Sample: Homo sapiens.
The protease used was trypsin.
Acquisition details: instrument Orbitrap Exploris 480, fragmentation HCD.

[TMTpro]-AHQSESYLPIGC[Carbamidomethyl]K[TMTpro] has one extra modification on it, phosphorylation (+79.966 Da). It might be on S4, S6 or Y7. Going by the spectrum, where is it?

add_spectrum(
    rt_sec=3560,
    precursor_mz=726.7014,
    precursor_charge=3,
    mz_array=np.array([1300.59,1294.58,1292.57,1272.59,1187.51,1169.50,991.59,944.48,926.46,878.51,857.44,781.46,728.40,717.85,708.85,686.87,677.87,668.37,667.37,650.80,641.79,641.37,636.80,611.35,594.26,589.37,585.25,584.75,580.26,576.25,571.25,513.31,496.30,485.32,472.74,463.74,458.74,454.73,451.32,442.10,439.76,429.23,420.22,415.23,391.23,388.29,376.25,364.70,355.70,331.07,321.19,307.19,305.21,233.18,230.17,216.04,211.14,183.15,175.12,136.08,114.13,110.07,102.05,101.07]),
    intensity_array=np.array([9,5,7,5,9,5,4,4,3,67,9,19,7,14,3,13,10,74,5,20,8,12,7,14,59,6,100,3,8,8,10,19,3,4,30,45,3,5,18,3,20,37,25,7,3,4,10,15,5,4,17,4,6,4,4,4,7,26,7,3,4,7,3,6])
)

The location is Y7: [TMTpro]-AHQSESY[Phospho]LPIGC[Carbamidomethyl]K[TMTpro]. For b6²⁺ at 472.74 and b6 at 944.48, Y7 gives a match and placement on S6 gives none. On the basis of b4²⁺ at 364.70, b5²⁺ at 429.23 and b6²⁺ at 472.74, the site that fits is Y7, not S4.

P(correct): 0.99
Identified fragments: 101.07 immonium Q | 102.05 immonium E | 110.07 immonium H | 136.08 immonium Y | 183.15 int(LP-CO) | 211.14 int(LP) | 216.04 immonium Y(ph) | 305.21 intact tag | 321.19 b3²⁺ | 331.07 int(SY[Phospho]) | 355.70 b4-H2O²⁺ | 364.70 b4²⁺ | 376.25 b1 | 391.23 y4²⁺ | 420.22 b5-H2O²⁺ | 429.23 b5²⁺ | 439.76 y5²⁺ | 451.32 y1 | 463.74 b6-H2O²⁺ | 472.74 b6²⁺ | 485.32 a2 | 496.30 y6²⁺ | 513.31 b2 | 585.25 b7-H2O²⁺ | 594.26 b7²⁺ | 611.35 y2 | 641.37 b3 | 641.79 b8-H2O²⁺ | 650.80 b8²⁺ | 668.37 y3 | 728.40 b4 | 781.46 y4 | 857.44 b5 | 878.51 y5 | 926.46 b6-H2O | 944.48 b6 | 991.59 y6 | 1169.50 b7-H2O | 1187.51 b7 | 1272.59 a8 | 1300.59 b8